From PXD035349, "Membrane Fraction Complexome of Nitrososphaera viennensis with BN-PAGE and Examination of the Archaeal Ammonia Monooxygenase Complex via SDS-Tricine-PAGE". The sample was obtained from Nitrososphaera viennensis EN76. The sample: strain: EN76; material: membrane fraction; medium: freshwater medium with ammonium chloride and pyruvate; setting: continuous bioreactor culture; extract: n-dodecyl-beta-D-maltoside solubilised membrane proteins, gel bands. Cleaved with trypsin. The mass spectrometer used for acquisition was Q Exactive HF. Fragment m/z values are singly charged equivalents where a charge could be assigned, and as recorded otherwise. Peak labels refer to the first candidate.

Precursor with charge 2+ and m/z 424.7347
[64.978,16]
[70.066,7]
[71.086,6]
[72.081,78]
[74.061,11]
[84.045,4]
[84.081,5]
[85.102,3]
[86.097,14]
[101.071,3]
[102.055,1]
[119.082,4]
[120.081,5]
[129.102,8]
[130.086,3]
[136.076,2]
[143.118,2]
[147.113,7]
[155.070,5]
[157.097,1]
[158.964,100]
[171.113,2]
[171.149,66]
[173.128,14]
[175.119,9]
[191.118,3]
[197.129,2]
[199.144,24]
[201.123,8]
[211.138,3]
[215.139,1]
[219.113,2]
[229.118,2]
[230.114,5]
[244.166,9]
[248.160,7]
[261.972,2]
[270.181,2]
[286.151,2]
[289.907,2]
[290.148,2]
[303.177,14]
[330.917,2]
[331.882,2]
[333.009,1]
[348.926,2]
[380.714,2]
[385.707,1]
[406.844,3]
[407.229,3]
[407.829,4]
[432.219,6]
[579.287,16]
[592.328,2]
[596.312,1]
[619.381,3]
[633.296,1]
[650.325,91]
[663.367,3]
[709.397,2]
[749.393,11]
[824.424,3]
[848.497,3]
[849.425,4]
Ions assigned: 175.12: y1 +R, 303.18: y2 +Q, 432.22: y3 +E, 579.29: y4 +F, 290.15: y4^2, 650.33: y5 +A, 749.39: y6 +V, 199.14: b2 +VV, 270.18: b3 +A, 286.15: y2-NH3, 633.30: y5-NH3, 171.15: a2, 143.12: internal-VA-CO, 171.11: internal-VA, 191.12: internal-AF-CO, 219.11: internal-AF, 72.08: imm V, 84.05: imm E-H2O, 101.07: imm Q, 102.06: imm E, 120.08: imm F
Top hit: VVAFEQR, 99%
Mods: none
Chemical formula: C38H61N11O11
Calculated monoisotopic mass: 847.4552 Da
Matched intensity: 54%
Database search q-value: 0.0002